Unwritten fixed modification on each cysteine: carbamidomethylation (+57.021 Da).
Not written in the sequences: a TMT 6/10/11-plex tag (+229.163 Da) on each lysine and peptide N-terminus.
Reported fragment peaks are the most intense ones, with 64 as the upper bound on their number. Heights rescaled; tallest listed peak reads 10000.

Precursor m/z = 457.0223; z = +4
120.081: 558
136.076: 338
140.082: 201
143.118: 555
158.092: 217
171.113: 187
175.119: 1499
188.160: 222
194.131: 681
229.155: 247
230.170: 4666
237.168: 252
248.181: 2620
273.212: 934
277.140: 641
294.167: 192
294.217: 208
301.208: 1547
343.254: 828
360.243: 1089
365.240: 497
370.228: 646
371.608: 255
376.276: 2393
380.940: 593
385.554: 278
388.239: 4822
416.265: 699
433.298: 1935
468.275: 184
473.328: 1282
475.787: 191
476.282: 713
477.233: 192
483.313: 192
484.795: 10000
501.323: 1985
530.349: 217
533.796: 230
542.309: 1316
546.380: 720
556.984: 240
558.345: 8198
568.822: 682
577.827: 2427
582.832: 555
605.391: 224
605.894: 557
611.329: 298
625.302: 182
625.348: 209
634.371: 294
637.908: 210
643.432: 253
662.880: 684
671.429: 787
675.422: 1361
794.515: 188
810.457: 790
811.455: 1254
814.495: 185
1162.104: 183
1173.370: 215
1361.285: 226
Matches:
- ASLGLADHRELGK	0.99
Modified residues: only the fixed ones | Formula: C74[13C]8H139N21[15N]2O23 | Calculated monoisotopic mass: 1824.0623 Da | Mass error: -1.2 ppm | Intensity explained: 77% | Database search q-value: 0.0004 | Protein match: Nck-associated protein 1 (NCKAP1, Q9Y2A7) | Order taken from the database: none
Annotated peaks:
143.118	internal LG-CO
171.113	internal LG
230.170	cleaved tag
273.212	a1
294.167	internal HR
301.208	b1
360.243	a2
370.228	b2-H2O
376.276	y1
385.554	y8 3+
388.239	b2
416.265	y5 2+
433.298	y2
473.328	a3
475.787	y6-H2O 2+
476.282	y6-NH3 2+
483.313	b3-H2O
484.795	y6 2+
501.323	b3
530.349	a4
533.796	y7-NH3 2+
542.309	y7 2+
546.380	y3
558.345	b4
568.822	y8-H2O 2+
577.827	y8 2+
634.371	y9 2+
643.432	a5
662.880	y10 2+
671.429	b5
675.422	y4
814.495	y5-NH3

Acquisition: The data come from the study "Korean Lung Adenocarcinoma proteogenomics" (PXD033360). The biological material was derived from Homo sapiens. Experimental condition: material: lung tissue; clinical group: never-smoker lung adenocarcinoma without EGFR or ALK alteration; extract: tryptic peptides, high-pH reversed-phase fraction, global proteome; fraction: 5. Peptides were produced with trypsin as the protease. Setup: Q Exactive, HCD.